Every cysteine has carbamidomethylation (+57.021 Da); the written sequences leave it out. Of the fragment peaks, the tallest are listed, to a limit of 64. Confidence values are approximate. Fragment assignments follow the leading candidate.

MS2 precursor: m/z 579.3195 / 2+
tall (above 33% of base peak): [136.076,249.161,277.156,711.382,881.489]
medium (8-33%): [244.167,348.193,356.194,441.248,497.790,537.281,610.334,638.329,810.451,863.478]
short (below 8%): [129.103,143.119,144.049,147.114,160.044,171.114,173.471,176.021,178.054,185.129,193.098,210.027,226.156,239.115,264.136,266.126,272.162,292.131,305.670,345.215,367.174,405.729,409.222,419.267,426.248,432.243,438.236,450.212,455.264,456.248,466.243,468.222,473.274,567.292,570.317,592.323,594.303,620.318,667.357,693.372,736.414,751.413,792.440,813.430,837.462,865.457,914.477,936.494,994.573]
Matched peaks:
129.103: y1-H2O+
136.076: imm(Y)
143.119: internal-AV-CO
147.114: y1+
171.114: internal-AV
185.129: internal-IA
226.156: y2-H2O+
239.115: internal-TH
244.167: y2+
249.161: a2+
266.126: internal-HQ
272.162: internal-AVT
277.156: b2+
305.670: y5++
345.215: y3+
348.193: b3+
356.194: y6++
367.174: internal-THQ
405.729: y7++
409.222: internal-AVTH
432.243: y8-H2O++
441.248: y8++
455.264: y4-H2O+
456.248: y4-NH3+
466.243: internal-VTHQ
468.222: internal-THQT
473.274: y4+
497.790: y9++
570.317: p-H2O++
592.323: y5-H2O+
610.334: y5+
667.357: b6-H2O+
693.372: y6-H2O+
711.382: y6+
792.440: y7-H2O+
810.451: y7+
813.430: b7+
863.478: y8-H2O+
881.489: y8+
914.477: b8+
994.573: y9+
ID: YIAVTHQTPK
Confidence: 0.99
PTMs: none
Elemental formula: C53H84N14O15
Mass error: +0.3 ppm
Intensity explained: 86%
Bond coverage: 9 of 9
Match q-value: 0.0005
Neutral mass: 1156.624 Da

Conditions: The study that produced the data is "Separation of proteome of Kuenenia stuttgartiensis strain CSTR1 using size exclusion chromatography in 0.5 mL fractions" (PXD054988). Sample: Candidatus Kuenenia stuttgartensis. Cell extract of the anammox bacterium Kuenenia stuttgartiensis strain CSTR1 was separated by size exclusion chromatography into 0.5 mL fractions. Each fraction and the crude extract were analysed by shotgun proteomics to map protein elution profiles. Proteins were proteolysed with trypsin. Measured on Orbitrap Fusion (HCD).